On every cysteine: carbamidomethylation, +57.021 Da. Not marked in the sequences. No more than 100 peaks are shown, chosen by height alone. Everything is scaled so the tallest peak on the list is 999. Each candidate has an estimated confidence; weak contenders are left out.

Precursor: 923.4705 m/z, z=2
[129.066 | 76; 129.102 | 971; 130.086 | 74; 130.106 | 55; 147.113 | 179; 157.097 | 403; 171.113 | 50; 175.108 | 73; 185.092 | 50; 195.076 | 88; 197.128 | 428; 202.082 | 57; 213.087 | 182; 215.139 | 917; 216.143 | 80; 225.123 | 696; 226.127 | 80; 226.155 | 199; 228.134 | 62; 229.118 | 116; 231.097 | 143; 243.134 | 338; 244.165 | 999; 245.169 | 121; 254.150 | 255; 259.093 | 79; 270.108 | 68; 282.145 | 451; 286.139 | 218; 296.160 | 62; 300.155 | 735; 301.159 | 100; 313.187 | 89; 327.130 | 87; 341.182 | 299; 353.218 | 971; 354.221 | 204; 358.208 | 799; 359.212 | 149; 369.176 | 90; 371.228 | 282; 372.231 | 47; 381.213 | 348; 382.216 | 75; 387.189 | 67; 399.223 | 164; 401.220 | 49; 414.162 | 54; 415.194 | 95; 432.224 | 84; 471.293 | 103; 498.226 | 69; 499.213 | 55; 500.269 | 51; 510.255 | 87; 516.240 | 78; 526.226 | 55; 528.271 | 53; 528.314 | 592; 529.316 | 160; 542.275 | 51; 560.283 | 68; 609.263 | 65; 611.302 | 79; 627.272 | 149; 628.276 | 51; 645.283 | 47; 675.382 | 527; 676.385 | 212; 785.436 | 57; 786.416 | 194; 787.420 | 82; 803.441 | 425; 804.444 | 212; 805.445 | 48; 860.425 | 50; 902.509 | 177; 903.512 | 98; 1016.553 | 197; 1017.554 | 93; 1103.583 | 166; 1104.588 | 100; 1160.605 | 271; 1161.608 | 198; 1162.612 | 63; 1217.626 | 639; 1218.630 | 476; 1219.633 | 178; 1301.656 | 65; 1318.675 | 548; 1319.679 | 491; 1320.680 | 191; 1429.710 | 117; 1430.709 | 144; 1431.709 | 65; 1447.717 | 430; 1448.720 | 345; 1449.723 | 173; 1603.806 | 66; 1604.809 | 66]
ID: EIGVETGGSNVQFGINPK 99%
Chemical formula: C80H128N22O28
Monoisotopic mass: 1844.9268 Da
Bond coverage: 16 of 17
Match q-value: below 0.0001
Source protein: Carbamoyl phosphate synthase large chain (carB, B6END0)
Protein's organism: Aliivibrio salmonicida
Order not shown by the fragments: E1-I2
Explained peaks: 129.10 [y1-H2O]; 130.09 [y1-NH3]; 130.11 [y1-H2O isotope]; 147.11 [y1]; 157.10 [int GV]; 171.11 [int IG]; 202.08 [int SN]; 213.09 [int ET-H2O]; 215.14 [a2]; 216.14 [a2 isotope]; 225.12 [b2-H2O]; 226.13 [b2-H2O isotope]; 226.16 [y2-H2O]; 228.13 [int VQ]; 229.12 [int VE]; 231.10 [int ET]; 243.13 [b2]; 244.17 [y2]; 245.17 [y2 isotope]; 282.15 [b3-H2O]; 286.14 [int GVE]; 300.16 [b3]; 301.16 [b3 isotope]; 341.18 [y3-NH3]; 358.21 [y3]; 359.21 [y3 isotope]; 371.23 [a4]; 372.23 [a4 isotope]; 381.21 [b4-H2O]; 382.22 [b4-H2O isotope]; 387.19 [int GVET]; 399.22 [b4]; 432.22 [int VQFG]; 471.29 [y4]; 500.27 [y9-NH3++]; 510.26 [b5-H2O]; 528.27 [b5]; 528.31 [y5]; 529.32 [y5 isotope]; 611.30 [b6-H2O]; 675.38 [y6]; 676.39 [y6 isotope]; 786.42 [y7-NH3]; 787.42 [y7-NH3 isotope]; 803.44 [y7]; 804.44 [y7 isotope]; 805.45 [y7 2nd isotope]; 902.51 [y8]; 903.51 [y8 isotope]; 1016.55 [y9]; 1017.55 [y9 isotope]; 1103.58 [y10]; 1104.59 [y10 isotope]; 1160.61 [y11]; 1161.61 [y11 isotope]; 1162.61 [y11 2nd isotope]; 1217.63 [y12]; 1218.63 [y12 isotope]; 1219.63 [y12 2nd isotope]; 1301.66 [y13-NH3]; 1318.68 [y13]; 1319.68 [y13 isotope]; 1320.68 [y13 2nd isotope]; 1429.71 [y14-H2O]; 1430.71 [y14-H2O isotope]; 1431.71 [y14-H2O 2nd isotope]; 1447.72 [y14]; 1448.72 [y14 isotope]; 1449.72 [y14 2nd isotope]; 1603.81 [y16]; 1604.81 [y16 isotope]

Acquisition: Derived from Aliivibrio salmonicida LFI1238. The sample: strain: LFI1238; medium: minimal medium with 1% beta-chitin as sole carbon source; time: mid-exponential phase. enzyme=trypsin. Instrument used: Q Exactive. Fragmentation used: HCD.